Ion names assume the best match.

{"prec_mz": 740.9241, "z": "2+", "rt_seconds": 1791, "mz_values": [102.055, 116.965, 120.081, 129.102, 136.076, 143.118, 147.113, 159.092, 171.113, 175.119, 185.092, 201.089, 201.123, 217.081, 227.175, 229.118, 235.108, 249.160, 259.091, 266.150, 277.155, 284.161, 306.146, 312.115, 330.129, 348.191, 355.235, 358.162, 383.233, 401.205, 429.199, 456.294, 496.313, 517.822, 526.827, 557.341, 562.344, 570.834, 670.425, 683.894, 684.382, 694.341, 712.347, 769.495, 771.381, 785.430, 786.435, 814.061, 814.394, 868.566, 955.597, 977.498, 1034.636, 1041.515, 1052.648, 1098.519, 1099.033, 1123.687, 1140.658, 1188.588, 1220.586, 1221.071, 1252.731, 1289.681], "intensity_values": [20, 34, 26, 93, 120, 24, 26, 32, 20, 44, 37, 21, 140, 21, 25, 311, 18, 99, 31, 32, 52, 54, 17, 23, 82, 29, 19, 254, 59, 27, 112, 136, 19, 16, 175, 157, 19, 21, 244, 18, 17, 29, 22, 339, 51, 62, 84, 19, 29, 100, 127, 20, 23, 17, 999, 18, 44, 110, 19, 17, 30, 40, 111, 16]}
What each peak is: 102.055 Imm-E, 175.119 y(1), 185.092 int(PS), 201.089 int(EA), 201.123 a(2), 229.118 b(2), 259.091 int(EE), 266.150 int(PSV-H2O), 284.161 int(PSV), 330.129 int(EEA), 358.162 b(3), 401.205 a(4), 429.199 b(4), 456.294 y(4), 496.313 int(PSVVL), 517.822 y(10)-H2O^2, 526.827 y(10)^2, 557.341 y(5), 562.344 y(11)^2, 670.425 y(6), 694.341 b(7)-H2O, 712.347 b(7), 769.495 y(7), 868.566 y(8), 955.597 y(9), 1034.636 y(10)-H2O, 1052.648 y(10), 1123.687 y(11), 1252.731 y(12)
Likeliest peptide: VEEAPSVVLTPAIR (confidence 99%)
Mods: none
Elemental formula: C66H113N17O21
Theoretical neutral mass: 1479.8297 Da
Precursor mass error: +2.7 ppm
Matched intensity: 75%
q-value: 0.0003
Order not shown by the fragments: V1-E2, P11-I13

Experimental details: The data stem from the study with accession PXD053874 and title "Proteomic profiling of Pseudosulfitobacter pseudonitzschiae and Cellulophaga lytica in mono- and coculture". The study covers Cellulophaga lytica and Pseudosulfitobacter pseudonitzschiae. The digest was prepared with trypsin. Spectra were acquired by HCD fragmentation; the instrument was Orbitrap Exploris 480.